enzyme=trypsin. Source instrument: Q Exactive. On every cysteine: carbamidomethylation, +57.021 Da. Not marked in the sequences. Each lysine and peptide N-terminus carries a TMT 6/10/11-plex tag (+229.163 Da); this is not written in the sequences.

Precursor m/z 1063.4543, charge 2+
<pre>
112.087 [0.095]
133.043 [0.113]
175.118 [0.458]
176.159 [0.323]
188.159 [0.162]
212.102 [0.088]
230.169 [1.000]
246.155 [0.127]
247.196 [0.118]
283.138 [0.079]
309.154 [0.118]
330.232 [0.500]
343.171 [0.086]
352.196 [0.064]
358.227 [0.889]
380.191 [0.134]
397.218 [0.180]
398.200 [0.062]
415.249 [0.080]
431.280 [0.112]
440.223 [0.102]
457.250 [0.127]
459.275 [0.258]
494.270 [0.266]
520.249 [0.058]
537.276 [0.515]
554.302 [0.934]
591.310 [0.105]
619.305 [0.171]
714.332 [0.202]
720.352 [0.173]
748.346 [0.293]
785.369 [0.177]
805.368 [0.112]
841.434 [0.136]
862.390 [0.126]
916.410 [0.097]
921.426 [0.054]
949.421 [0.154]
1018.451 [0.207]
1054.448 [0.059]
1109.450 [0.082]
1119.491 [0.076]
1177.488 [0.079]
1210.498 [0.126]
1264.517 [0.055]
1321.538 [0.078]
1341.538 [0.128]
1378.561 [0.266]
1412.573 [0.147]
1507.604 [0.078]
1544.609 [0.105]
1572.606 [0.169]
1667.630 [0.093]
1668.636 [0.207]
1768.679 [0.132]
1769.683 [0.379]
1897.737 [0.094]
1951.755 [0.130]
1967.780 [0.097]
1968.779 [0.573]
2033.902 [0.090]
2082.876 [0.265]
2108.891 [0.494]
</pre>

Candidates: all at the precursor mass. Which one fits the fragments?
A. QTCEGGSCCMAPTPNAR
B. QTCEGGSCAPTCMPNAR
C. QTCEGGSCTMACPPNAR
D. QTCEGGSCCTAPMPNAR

QTCEGGSCTMACPPNAR, choice C.

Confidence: 0.99
Annotated peaks:
112.087 → R-NH3 immonium
133.043 → C(cam) immonium
175.118 → y1
212.102 → int(PN)
230.169 → whole tag
246.155 → y2
283.138 → int(PNA)
309.154 → int(PPN)
330.232 → a1
343.171 → y3-NH3
358.227 → b1
380.191 → int(PPNA)
431.280 → a2
440.223 → y4-NH3
457.250 → y4
459.275 → b2
537.276 → y5-NH3
554.302 → y5
591.310 → a3
619.305 → b3
714.332 → y6
720.352 → a4
748.346 → b4
785.369 → y7
805.368 → b5
862.390 → b6
916.410 → y8
921.426 → a7
949.421 → b7
1054.448 → precursor-H2O 2+
1109.450 → b8
1177.488 → y10
1210.498 → b9
1264.517 → y11
1321.538 → y12
1341.538 → b10
1378.561 → y13
1412.573 → b11
1507.604 → y14
1544.609 → a12
1572.606 → b12
1667.630 → y15
1768.679 → y16